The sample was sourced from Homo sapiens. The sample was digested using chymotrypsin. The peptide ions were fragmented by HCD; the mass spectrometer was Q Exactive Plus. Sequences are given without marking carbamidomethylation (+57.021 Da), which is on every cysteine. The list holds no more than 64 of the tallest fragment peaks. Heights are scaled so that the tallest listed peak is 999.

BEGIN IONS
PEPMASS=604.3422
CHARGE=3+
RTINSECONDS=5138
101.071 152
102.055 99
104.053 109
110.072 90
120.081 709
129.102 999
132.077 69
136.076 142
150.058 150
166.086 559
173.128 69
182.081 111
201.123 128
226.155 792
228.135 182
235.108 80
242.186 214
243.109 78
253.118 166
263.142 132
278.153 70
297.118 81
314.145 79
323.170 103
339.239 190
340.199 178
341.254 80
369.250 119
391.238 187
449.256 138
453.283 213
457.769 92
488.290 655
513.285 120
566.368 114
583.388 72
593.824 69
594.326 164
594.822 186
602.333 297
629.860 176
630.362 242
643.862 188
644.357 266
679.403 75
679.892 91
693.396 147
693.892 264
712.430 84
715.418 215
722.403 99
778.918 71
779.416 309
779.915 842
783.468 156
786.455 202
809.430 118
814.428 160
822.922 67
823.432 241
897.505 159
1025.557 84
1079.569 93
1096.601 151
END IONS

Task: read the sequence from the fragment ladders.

The precursor has m/z 604.3422 and charge 3+, which gives a neutral mass of 1810.005 Da.

We read the y series from the C-terminus, starting from water plus a proton (19.018):
y1 150.058: +131.040 = M
y2 263.142: +113.084 = L/I
y3 391.238: +128.096 = K
y4 488.290: +97.052 = P
y5 602.333: +114.043 = N
y6 715.418: +113.085 = L/I
y7 786.455: +71.037 = A
From the last y ion to the whole peptide (MH+): 1024.56 = a stretch of undetermined residues

b series, reading in from the N-terminus, initial value a proton (1.007):
b2 242.186: +241.179 = a gap that could be K + L/I
b3 341.254: +99.068 = V
b5 583.388: +242.134 = a gap that could be E + L/I, or K + N
b6 712.430: +129.042 = E
b7 783.468: +71.038 = A
b8 897.505: +114.037 = N
b9 1025.557: +128.052 = Q
b10 1096.601: +71.044 = A

That gives [241.179]V[242.134]EANQALNPKLM; these steps do not settle the rest. Any L could be I.

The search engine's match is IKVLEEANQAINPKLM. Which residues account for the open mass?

- IK: calculated 241.179, observed 241.179
- LE: calculated 242.127, observed 242.134
Peptide mass: 1810.002 Da (calculated).

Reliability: confident
Ions assigned: 150.058: y1, 263.142: y2, 391.238: y3, 488.290: y4, 602.333: y5, 715.418: y6, 786.455: y7, 242.186: b2, 341.254: b3, 583.388: b5, 712.430: b6, 783.468: b7, 897.505: b8, 449.256: b8++, 1025.557: b9, 513.285: b9++, 1096.601: b10, 1079.569: b10-NH3, 314.145: internal ANQ, 339.239: internal PKL, 340.199: internal NPK, 453.283: internal INPK, 101.071: Imm-Q, 102.055: Imm-E, 104.053: Imm-M